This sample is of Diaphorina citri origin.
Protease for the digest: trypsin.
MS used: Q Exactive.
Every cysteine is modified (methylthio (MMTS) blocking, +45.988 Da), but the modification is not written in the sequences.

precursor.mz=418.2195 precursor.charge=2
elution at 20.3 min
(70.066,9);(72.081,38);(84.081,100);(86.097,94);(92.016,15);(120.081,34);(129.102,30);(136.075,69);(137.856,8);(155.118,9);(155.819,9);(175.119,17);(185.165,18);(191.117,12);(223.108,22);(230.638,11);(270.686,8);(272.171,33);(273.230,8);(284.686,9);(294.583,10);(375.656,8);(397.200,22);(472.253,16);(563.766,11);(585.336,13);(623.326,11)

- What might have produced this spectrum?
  {"YSLAEPR": "95%"}

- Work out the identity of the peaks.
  [(70.066, "imm(P)"), (86.097, "imm(L/I)"), (136.075, "imm(Y)"), (175.119, "y1"), (223.108, "a2"), (272.171, "y2"), (472.253, "y4"), (585.336, "y5")]